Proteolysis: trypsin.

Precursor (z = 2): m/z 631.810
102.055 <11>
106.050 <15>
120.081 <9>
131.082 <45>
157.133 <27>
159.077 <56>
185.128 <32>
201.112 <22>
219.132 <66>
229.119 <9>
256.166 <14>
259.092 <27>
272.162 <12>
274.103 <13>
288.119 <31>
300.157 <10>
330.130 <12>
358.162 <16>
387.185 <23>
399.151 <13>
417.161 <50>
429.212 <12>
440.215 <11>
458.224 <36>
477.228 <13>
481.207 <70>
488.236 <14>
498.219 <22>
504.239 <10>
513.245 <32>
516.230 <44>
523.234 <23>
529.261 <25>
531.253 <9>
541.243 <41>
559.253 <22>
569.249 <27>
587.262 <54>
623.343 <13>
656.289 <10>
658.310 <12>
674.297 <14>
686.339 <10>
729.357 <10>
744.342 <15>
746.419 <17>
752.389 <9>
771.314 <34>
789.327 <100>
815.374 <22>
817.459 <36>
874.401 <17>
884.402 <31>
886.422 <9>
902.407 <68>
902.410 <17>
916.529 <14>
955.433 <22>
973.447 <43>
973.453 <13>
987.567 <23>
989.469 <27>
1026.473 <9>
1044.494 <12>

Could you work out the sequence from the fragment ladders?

The precursor has m/z 631.810 and charge 2+, which gives a neutral mass of 1261.605 Da.

Here is the b series, read from the N-terminus and starting from a proton (1.007):
b2 159.077: +158.070 = tentatively A + S, or G + T, order unknown
b3 288.119: +129.042 = E
b4 417.161: +129.042 = E
b5 516.230: +99.069 = V
b6 587.262: +71.032 = A
b7 674.297: +87.035 = S
b8 789.327: +115.030 = D
b9 902.410: +113.083 = L/I
b10 973.447: +71.037 = A
Last b ion to MH+ minus water: 271.16 = a gap (residues unknown)

Sequence with mass gaps: {158.070}EEVASDLA{271.16}. Mass does not tell L from I, so L stands for either.

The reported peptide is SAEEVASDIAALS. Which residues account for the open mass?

- SA: calculated 158.069, observed 158.070
- ALS: calculated 271.153, observed 271.16
Its calculated mass is 1261.604 Da, and the precursor gives 1261.605.

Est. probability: 99%
Assigned peaks: 789.33 [b8], 219.13 [y2], 159.08 [b2], 587.26 [b6], 417.16 [b4], 131.08 [a2], 516.23 [b5], 973.45 [b10], 771.31 [b8-H2O], 185.13 [internal IA], 288.12 [b3], 884.40 [b9-H2O], 157.13 [internal IA-CO], 259.09 [internal EE], 387.19 [internal EVAS], 498.22 [b5-H2O], 955.43 [b10-H2O], 902.41 [b9], 358.16 [internal EEV], 106.05 [y1], 256.17 [internal IAA], 488.24 [a5], 674.30 [b7], 399.15 [b4-H2O], 274.10 [internal ASD], 272.16 [y3-H2O], 330.13 [internal AEE], 102.06 [imm E], 300.16 [internal EVA], 656.29 [b7-H2O], 229.12 [internal EV], 1026.47 [b11-H2O]